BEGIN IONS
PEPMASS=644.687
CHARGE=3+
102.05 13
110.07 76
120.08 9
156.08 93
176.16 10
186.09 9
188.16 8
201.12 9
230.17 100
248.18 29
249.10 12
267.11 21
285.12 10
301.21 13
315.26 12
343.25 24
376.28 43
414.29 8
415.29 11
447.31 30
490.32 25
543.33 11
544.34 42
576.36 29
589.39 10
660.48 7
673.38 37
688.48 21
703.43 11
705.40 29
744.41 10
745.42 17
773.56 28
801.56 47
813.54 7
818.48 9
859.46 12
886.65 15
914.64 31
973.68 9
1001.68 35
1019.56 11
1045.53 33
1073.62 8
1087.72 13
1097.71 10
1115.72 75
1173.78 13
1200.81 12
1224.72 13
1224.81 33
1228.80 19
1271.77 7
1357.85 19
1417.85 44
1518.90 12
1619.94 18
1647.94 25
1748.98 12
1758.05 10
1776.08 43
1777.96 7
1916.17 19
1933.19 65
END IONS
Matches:
* (tmt)-IFVGGIK(tmt)EDTEEH - 0.50
* (tmt)-LFVGGIK(tmt)EDTEEH - 0.50
Fragment ions for the leading candidate: 230.17 = intact tag | 156.08 = y1 | 110.07 = imm H | 1417.85 = b9 | 490.32 = b2 | 1647.94 = b11 | 343.25 = b1 | 267.11 = y2-H2O | 1619.94 = a11 | 102.05 = imm E | 1173.78 = b7 | 315.26 = a1 | 1518.90 = b10 | 703.43 = b5 | 589.39 = b3 | 285.12 = y2 | 120.08 = imm F

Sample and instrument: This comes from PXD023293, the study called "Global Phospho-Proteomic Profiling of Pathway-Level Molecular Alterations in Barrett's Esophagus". Sample origin: Homo sapiens. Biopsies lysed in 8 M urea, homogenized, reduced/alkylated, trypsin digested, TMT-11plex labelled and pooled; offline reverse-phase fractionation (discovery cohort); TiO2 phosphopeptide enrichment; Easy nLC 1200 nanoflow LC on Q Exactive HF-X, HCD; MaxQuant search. Protease: trypsin. The experiment used Q Exactive HF-X as its mass spectrometer. Charge deconvolution was applied to those fragments whose charge was readable.